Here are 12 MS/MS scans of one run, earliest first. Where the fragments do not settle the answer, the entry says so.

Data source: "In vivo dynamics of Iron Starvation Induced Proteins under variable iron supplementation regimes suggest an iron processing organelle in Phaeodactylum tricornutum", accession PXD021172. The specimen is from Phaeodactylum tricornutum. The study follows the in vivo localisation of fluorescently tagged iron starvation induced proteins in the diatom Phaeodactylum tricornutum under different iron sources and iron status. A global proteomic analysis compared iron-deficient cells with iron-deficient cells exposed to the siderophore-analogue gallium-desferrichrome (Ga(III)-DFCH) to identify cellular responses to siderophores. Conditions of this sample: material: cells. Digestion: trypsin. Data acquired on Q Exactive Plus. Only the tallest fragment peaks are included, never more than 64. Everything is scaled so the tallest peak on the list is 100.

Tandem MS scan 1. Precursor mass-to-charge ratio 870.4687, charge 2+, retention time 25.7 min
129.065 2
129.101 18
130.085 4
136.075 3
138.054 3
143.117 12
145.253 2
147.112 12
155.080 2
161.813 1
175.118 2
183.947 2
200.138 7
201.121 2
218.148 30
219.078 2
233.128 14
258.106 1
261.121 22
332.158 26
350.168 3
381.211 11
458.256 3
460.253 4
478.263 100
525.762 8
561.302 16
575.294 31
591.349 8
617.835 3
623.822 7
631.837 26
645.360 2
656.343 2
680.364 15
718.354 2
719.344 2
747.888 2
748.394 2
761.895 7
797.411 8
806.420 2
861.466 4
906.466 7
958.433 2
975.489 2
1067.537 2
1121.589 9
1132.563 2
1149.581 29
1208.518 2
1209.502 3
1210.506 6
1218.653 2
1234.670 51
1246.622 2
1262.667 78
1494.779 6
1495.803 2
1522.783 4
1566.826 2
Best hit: IK[+14.0157]SDRYESGVIPYAK (prob. 0.45) or IKSD[+14.0157]RYESGVIPYAK (prob. 0.35)
The doubt is over which residue is modified.
Identified fragments under the best match: 129.101 y1-H2O, 130.085 y1-NH3, 136.075 imm Y, 147.112 y1, 200.138 y2-H2O, 201.121 y2-NH3, 218.148 y2, 233.128 internal-PY-CO, 261.121 internal-PY, 332.158 internal-PYA, 381.211 y3, 458.256 b4, 460.253 y4-H2O, 478.263 y4, 525.762 b9^2, 575.294 b10^2, 591.349 y5, 631.837 b11^2, 680.364 b12^2, 761.895 b13^2, 797.411 b14^2, 861.466 parent-H2O^2, 906.466 b7, 975.489 b8-H2O, 1121.589 a10, 1132.563 b10-NH3, 1149.581 b10, 1234.670 a11, 1262.667 b11, 1494.779 a13, 1522.783 b13

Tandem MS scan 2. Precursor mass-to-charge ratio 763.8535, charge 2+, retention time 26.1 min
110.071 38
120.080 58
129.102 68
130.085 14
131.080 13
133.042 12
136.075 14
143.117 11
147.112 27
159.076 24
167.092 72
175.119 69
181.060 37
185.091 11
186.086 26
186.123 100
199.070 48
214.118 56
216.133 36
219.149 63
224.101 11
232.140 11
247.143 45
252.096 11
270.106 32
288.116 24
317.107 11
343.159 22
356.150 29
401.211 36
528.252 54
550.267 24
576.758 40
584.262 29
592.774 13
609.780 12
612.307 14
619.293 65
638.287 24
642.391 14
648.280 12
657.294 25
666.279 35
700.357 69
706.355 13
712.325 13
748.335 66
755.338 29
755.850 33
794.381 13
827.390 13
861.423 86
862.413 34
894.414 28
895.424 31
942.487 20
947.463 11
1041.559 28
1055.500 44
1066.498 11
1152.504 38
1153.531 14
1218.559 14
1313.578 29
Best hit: NVEEH[+57.0215]LEGC[+57.0215]GLGR (prob. 0.75)
Identified fragments: 110.071 imm H, 133.042 imm C(cam), 175.119 y1, 186.123 a2, 214.118 b2, 232.140 y2, 343.159 b3, 528.252 y9^2, 584.262 y10-NH3^2, 592.774 y10^2, 619.293 y6, 638.287 a5, 648.280 b11^2, 657.294 y11^2, 666.279 b5, 748.335 y7, 755.338 parent-NH3^2, 861.423 y8, 1055.500 y9, 1313.578 y11

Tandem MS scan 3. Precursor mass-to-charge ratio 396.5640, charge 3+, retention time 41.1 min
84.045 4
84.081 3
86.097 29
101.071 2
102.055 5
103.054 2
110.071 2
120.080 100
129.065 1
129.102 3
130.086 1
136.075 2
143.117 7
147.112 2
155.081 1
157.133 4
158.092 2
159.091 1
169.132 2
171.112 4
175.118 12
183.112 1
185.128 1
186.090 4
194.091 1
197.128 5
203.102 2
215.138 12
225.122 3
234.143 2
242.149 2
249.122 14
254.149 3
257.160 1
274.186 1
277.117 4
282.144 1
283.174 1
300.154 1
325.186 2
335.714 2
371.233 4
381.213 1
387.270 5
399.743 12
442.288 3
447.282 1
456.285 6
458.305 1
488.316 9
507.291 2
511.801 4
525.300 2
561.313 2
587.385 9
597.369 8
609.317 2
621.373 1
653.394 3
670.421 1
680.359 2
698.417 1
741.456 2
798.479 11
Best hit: no confident match

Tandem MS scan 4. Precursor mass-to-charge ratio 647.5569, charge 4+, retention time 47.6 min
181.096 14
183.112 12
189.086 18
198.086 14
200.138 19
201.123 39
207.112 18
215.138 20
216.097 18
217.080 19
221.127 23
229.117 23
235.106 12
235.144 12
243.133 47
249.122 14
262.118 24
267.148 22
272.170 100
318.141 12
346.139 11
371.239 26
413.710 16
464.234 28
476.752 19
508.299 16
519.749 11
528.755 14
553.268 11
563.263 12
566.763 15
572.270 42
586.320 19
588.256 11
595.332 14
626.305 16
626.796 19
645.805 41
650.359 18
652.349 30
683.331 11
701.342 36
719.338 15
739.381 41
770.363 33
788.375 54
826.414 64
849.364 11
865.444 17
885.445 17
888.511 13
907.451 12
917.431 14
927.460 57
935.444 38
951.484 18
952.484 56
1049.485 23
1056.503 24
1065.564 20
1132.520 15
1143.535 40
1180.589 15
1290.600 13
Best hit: SLGK[+14.0157]ADDSFNTFFSETSSGSHVPR (prob. 0.45) or SLGKAD[+14.0157]DSFNTFFSETSSGSHVPR (prob. 0.35)
The doubt is over which residue is modified.
Identified fragments under the best match: 183.112 b2-H2O, 189.086 internal-TS, 198.086 internal-NT-H2O, 200.138 internal-GK[+14.0157], 201.123 b2, 207.112 internal-SF-CO, 216.097 internal-NT, 217.080 internal-SE, 221.127 internal-TF-CO, 235.106 internal-SF, 249.122 internal-TF, 262.118 internal-FN, 272.170 y2, 371.239 y3, 413.710 y8^2, 464.234 y9^2, 508.299 y4, 519.749 y10-H2O^2, 528.755 y10^2, 563.263 y11-H2O^2, 566.763 b11-H2O^2, 572.270 y11^2, 586.320 b6, 595.332 y5, 645.805 y12^2, 652.349 y6, 683.331 b7-H2O, 701.342 b7, 719.338 y13^2, 739.381 y7, 770.363 b8-H2O, 788.375 b8, 826.414 y8, 907.451 a9, 917.431 b9-H2O, 927.460 y9, 935.444 b9, 1049.485 b10, 1056.503 y10, 1132.520 b11-H2O, 1143.535 y11, 1290.600 y12

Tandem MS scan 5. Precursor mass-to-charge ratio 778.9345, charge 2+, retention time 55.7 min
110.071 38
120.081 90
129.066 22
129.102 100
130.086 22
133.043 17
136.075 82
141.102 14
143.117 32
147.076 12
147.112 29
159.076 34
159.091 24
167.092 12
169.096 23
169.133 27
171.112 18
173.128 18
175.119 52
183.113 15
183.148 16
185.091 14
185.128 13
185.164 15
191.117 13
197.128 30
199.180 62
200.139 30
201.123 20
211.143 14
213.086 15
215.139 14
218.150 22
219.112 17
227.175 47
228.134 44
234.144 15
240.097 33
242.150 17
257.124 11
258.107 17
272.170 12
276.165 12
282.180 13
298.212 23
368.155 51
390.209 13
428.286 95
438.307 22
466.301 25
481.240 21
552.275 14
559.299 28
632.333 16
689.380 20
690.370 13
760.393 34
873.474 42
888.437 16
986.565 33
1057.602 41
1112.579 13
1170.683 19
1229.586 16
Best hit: EQQLALLQLETNR at M+1 (prob. 0.90)
Formula: C66H114N20O23
Theoretical neutral mass: 1554.8366 Da
Source protein: Uncharacterized protein (PTTT1_LOCUS8017, A0A8J9TFA4)
Order taken from the database: E1-Q2, L9-E10, T11-N12
Identified fragments: 175.119 y1, 240.097 b2-H2O, 258.107 b2, 298.212 internal-LAL, 368.155 b3-H2O, 390.209 y3, 481.240 b4-H2O, 552.275 b5-H2O, 632.333 y5, 760.393 y6, 873.474 y7, 986.565 y8, 1057.602 y9, 1170.683 y10

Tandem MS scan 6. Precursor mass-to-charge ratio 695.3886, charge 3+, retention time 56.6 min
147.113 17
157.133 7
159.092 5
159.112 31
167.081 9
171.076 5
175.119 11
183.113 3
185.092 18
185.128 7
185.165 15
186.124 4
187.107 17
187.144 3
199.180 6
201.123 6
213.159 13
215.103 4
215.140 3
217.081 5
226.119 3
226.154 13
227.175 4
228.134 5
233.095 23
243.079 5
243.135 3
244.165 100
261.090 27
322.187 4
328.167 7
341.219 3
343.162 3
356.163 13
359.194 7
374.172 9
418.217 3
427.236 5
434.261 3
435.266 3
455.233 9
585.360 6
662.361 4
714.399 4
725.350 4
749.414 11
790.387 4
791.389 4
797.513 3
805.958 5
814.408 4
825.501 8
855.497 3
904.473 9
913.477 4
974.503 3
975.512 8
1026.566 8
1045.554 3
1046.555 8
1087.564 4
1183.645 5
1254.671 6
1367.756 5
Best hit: EMIVLASGNENKLVLIDPK at M+1 (prob. 0.99)
Formula: C92H159N23O29S
Theoretical neutral mass: 2082.1395 Da
Source protein: Uncharacterized protein (PTTT1_LOCUS30580, A0A8J9X5B4)
Order taken from the database: E1-M2, A6-K12, L13-V14
Identified fragments: 147.113 y1, 157.133 internal-LA-CO, 185.128 internal-LA, 185.165 internal-IV-CO, 199.180 internal-LI-CO, 213.159 internal-IV, 226.154 y2-H2O, 227.175 internal-LI, 233.095 a2, 243.079 b2-H2O, 244.165 y2, 261.090 b2, 356.163 b3-H2O, 359.194 y3, 374.172 b3, 455.233 b4-H2O, 585.360 y5, 749.414 y14^2, 797.513 y7, 805.958 y15^2, 855.497 y16^2

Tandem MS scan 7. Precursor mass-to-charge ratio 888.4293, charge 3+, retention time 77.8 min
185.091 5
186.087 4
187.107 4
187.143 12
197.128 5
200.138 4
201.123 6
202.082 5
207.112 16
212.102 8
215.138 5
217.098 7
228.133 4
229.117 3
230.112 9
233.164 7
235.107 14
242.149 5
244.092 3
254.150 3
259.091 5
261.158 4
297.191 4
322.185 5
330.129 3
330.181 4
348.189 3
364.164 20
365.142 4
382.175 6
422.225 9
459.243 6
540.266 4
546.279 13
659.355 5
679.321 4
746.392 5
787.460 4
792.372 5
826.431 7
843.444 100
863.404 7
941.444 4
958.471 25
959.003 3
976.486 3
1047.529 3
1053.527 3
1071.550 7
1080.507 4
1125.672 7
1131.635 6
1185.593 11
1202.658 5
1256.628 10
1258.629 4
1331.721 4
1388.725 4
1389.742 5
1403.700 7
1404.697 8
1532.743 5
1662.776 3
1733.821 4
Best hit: FSFLSNYAAEEFANIDPSLSHFR at M+1 (prob. 0.98)
Formula: C123H172N30O37
Theoretical neutral mass: 2661.2500 Da
Source protein: Uncharacterized protein (PHATRDRAFT_44924, B7FW47)
Order taken from the database: F1-S2, L4-E10, F22-R23
Identified fragments: 185.091 internal-PS, 186.087 internal-AN, 200.138 internal-NI-CO, 201.123 internal-LS, 202.082 internal-SN, 207.112 a2, 217.098 b2-H2O, 228.133 internal-NI, 229.117 internal-ID, 233.164 internal-FL-CO, 235.107 b2, 259.091 internal-EE, 261.158 internal-FL, 322.185 y2, 330.129 internal-AEE, 330.181 y5^2, 348.189 internal-SFL, 364.164 b3-H2O, 365.142 internal-SNY, 382.175 b3, 422.225 y7^2, 459.243 y3, 546.279 y4, 659.355 y5, 746.392 y6, 843.444 y7, 941.444 y8-NH3, 958.471 y8, 1053.527 y9-H2O, 1071.550 y9, 1185.593 y10, 1256.628 y11, 1403.700 y12, 1404.697 y12+i, 1532.743 y13

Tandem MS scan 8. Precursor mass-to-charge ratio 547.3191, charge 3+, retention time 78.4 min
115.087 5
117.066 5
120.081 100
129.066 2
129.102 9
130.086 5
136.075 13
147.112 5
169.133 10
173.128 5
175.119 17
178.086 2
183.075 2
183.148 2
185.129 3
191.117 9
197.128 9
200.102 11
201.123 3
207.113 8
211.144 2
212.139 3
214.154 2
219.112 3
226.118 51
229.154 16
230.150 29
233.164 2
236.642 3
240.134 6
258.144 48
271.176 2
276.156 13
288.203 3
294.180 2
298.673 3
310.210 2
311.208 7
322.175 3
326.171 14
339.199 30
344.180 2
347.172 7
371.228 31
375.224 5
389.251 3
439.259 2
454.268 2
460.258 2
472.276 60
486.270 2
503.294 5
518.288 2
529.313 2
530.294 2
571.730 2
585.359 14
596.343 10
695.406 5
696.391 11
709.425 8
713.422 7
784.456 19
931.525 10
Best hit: [+57.0215]-SLLPQIFAQLPVEK (prob. 0.75)
Identified fragments: 117.066 a1, 120.081 imm F, 129.102 y1-H2O, 130.086 y1-NH3, 147.112 y1, 169.133 internal-PV-CO, 183.148 internal-LP-CO, 191.117 internal-FA-CO, 197.128 internal-PV, 200.102 internal-AQ, 211.144 internal-LP, 219.112 internal-FA, 226.118 internal-PQ, 230.150 a2, 236.642 y4^2, 240.134 b2-H2O, 258.144 b2, 276.156 y2, 310.210 internal-LPV, 326.171 internal-PVE, 347.172 internal-FAQ, 371.228 b3, 375.224 y3, 454.268 y4-H2O, 460.258 internal-QIFA, 472.276 y4, 486.270 internal-PQIF, 585.359 y5, 596.343 b5, 695.406 y6-H2O, 696.391 y6-NH3, 709.425 b6, 713.422 y6, 784.456 y7, 931.525 y8

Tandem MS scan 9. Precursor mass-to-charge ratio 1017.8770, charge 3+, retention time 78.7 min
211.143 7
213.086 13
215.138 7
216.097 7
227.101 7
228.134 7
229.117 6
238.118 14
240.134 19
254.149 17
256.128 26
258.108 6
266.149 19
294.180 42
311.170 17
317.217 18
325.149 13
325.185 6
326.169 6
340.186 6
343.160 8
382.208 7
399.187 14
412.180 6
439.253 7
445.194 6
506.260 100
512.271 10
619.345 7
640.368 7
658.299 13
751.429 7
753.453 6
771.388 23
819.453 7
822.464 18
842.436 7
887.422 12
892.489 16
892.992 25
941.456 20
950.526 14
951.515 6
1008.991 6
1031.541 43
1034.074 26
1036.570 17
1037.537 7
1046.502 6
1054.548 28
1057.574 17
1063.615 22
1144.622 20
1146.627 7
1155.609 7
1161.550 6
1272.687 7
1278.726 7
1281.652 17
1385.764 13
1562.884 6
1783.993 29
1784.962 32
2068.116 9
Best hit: AAAPASSSVELPSVPSVDLKLPDISIPDFK at M+1 (prob. 0.90)
Formula: C138H224N32O45
Theoretical neutral mass: 3049.6223 Da
Source protein: Uncharacterized protein (PHATRDRAFT_49964, B7GCG4)
Order taken from the database: A1-P4, S6-L11, P12-V14, P15-K20, P22-D23, I24-S25, P27-D28, F29-K30
Identified fragments: 238.118 internal-PAS-H2O, 240.134 internal-AAP, 256.128 internal-PAS, 294.180 y2, 311.170 b4, 326.169 internal-LPD, 340.186 internal-ELP, 343.160 internal-PASS, 382.208 b5, 399.187 internal-PSVD, 439.253 internal-VELP, 506.260 y4, 512.271 internal-PSVDL, 619.345 y5, 640.368 internal-PSVDLK, 819.453 y7, 892.489 y16^2, 892.992 y16^2+i, 1031.541 y9, 1034.074 y19^2, 1144.622 y10, 1146.627 y21-NH3^2, 1783.993 y16

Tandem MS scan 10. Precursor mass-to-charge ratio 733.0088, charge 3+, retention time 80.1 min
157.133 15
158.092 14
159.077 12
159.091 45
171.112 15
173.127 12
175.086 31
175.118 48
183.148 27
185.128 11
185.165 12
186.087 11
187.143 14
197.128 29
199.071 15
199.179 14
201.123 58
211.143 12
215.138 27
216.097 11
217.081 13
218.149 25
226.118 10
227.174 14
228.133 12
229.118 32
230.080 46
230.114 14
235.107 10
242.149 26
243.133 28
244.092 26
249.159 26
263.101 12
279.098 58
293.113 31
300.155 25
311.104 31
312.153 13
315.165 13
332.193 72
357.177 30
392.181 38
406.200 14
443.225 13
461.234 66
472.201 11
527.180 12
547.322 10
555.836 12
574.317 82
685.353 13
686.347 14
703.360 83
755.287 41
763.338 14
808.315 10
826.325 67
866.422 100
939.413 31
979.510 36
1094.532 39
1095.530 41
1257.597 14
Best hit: YM[+15.9949]SELDAIYDLYELENAK at M+1 (prob. 0.99)
Formula: C98H146N20O35S
Theoretical neutral mass: 2194.9980 Da
Source protein: Carbonic anhydrase (CA, Q945G8)
Order taken from the database: Y1-M2, S3-E4, L5-D6, A17-K18
Identified fragments: 157.133 internal-AI-CO, 158.092 internal-NA-CO, 185.128 internal-AI, 186.087 internal-NA, 199.071 internal-SE-H2O, 201.123 y2-NH3, 215.138 internal-EL-CO, 216.097 internal-EN-CO, 217.081 internal-SE, 218.149 y2, 229.118 internal-LD, 243.133 internal-EL, 244.092 internal-EN, 279.098 internal-YD, 293.113 internal-YE, 300.155 internal-LDA, 311.104 b2, 315.165 y3-NH3, 332.193 y3, 357.177 internal-LEN, 392.181 internal-IYD, 443.225 y4-H2O, 461.234 y4, 527.180 b4, 574.317 y5, 685.353 y6-H2O, 703.360 y6, 755.287 b6, 808.315 b7-H2O, 826.325 b7, 866.422 y7, 939.413 b8, 979.510 y8, 1094.532 y9, 1095.530 y9+i, 1257.597 y10

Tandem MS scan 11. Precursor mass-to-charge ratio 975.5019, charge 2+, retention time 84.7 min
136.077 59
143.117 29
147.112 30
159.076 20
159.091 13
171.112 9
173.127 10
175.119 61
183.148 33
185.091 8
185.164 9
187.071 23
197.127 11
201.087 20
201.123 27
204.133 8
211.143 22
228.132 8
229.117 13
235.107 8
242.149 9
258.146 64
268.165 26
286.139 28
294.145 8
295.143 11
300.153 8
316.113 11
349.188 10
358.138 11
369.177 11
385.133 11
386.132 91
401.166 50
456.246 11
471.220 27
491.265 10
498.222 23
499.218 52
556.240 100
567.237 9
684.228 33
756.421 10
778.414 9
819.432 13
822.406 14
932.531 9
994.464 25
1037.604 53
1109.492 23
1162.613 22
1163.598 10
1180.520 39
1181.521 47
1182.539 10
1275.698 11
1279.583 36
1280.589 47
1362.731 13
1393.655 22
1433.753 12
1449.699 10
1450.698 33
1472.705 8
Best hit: DAESLASIETISQLAAAMK at M+1 (prob. 0.90)
Formula: C82H141N21O31S
Theoretical neutral mass: 1947.9823 Da
Source protein: 2-oxo-4-hydroxy-4-carboxy-5-ureidoimidazoline decarboxylase (PTTT1_LOCUS35469, A0A8J9T0Z6)
Order taken from the database: D1-A2, S4-L5, E9-T10, S12-L14, A17-M18
Identified fragments: 147.112 y1, 159.076 a2, 187.071 b2, 316.113 b3, 349.188 y3, 385.133 b4-H2O, 491.265 y5, 498.222 b5-H2O, 819.432 y8, 932.531 y9, 1162.613 y11, 1275.698 y12, 1362.731 y13, 1433.753 y14

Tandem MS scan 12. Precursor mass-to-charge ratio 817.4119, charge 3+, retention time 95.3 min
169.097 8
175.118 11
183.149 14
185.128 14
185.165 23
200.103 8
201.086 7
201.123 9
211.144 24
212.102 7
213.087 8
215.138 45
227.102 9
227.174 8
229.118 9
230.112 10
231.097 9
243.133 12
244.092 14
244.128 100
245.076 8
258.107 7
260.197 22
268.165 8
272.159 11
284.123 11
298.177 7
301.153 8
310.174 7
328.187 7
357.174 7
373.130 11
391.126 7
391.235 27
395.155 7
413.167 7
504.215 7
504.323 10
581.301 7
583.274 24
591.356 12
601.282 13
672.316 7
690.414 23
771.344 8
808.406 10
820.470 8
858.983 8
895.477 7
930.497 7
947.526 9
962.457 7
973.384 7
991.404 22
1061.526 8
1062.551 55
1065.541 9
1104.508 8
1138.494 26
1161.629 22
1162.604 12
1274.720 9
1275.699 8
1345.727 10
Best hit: EATEAVC[+57.0215]TELALVDQEVSLMLK at M+1 (prob. 0.99)
Formula: C104H177N25O38S2
Theoretical neutral mass: 2448.2128 Da
Source protein: Aldehyde dehydrogenase domain-containing protein (PTTT1_LOCUS35061, A0A8J9TA36)
Order taken from the database: E1-A2, T3-V6, C7-E9, Q15-E16, L21-K22
Identified fragments: 201.086 b2, 260.197 y2, 284.123 b3-H2O, 328.187 internal-LVD, 391.126 internal-C[+57.0215]TE, 391.235 y3, 413.167 b4-H2O, 504.215 internal-C[+57.0215]TEL, 504.323 y4, 583.274 b6-H2O, 591.356 y5, 601.282 b6, 690.414 y6, 930.497 y8-NH3, 947.526 y8, 973.384 b9-H2O, 991.404 b9, 1062.551 y9, 1065.541 y19-H2O^2, 1104.508 b10, 1161.629 y10, 1274.720 y11, 1345.727 y12